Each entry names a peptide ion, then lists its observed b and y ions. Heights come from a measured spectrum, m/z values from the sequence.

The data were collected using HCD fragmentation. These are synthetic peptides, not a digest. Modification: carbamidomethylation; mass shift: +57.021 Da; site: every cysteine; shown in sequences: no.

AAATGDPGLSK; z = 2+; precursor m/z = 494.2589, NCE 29
143.081 <56%> b2
147.113 <14%> y1
214.119 <19%> b3
234.145 <9%> y2
251.155 <1%> y5++
315.166 <8%> b4
347.229 <2%> y3
387.703 <10%> y8++
404.250 <1%> y4
423.222 <5%> y9++
501.303 <100%> y5
616.330 <7%> y6
673.352 <49%> y7
774.399 <47%> y8
841.405 <3%> b10
845.436 <51%> y9
916.473 <3%> y10

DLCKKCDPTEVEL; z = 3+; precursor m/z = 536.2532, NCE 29
132.102 <100%> y1
229.118 <23%> b2
261.145 <8%> y2
389.149 <13%> b3
460.702 <6%> b7++
509.228 <2%> b8++
545.758 <3%> y9++
559.752 <26%> b9++
624.273 <72%> b10++
645.339 <3%> b5
673.808 <51%> b11++
689.821 <3%> y11++
738.329 <46%> b12++
920.396 <13%> b7
1118.497 <9%> b9
1247.539 <4%> b10

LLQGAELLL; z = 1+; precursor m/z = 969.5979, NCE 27
227.175 <4%> b2
245.186 <2%> y2
355.234 <13%> b3
412.255 <4%> b4
483.293 <14%> b5
487.313 <2%> y4
612.335 <62%> b6
615.371 <2%> y6
725.419 <100%> b7
743.430 <11%> y7
838.503 <54%> b8
856.514 <2%> y8

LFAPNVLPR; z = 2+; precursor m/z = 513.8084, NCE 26
261.160 <70%> b2
272.172 <8%> y2
332.197 <22%> b3
348.214 <90%> y6++
383.732 <48%> y7++
385.256 <11%> y3
484.324 <6%> y4
598.367 <10%> y5
642.361 <1%> b6
695.420 <100%> y6
766.457 <66%> y7
913.525 <10%> y8

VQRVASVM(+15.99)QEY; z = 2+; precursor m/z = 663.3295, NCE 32
182.081 <43%> y1
228.134 <8%> b2
311.124 <2%> y2
321.190 <4%> b6++
370.724 <5%> b7++
384.235 <23%> b3
439.182 <5%> y3
444.242 <17%> b8++
483.304 <13%> b4
508.271 <5%> b9++
554.341 <46%> b5
572.793 <7%> b10++
586.218 <7%> y4
641.373 <40%> b6
740.441 <100%> b7
887.477 <87%> b8
1015.535 <21%> b9
1098.525 <3%> y9
1144.578 <7%> b10

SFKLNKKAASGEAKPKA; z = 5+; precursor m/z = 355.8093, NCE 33
158.105 <3%> y3++
218.150 <31%> y2
235.108 <5%> b2
257.671 <11%> y5++
263.148 <1%> y8+++
315.203 <100%> y3
322.192 <2%> y6++
350.703 <10%> y7++
363.203 <2%> b3
394.219 <15%> y8++
429.738 <5%> y9++
433.917 <3%> y13+++
443.298 <15%> y4
459.282 <1%> b8++
465.256 <3%> y10++
471.612 <7%> y14+++
476.287 <5%> b4
494.801 <2%> b9++
514.335 <15%> y5
529.304 <4%> y11++
566.827 <2%> b11++
590.330 <1%> b5
593.351 <4%> y12++
643.377 <4%> y6
650.373 <3%> y13++
700.399 <10%> y7
718.425 <1%> b6
787.431 <10%> y8
858.468 <4%> y9
929.505 <3%> y10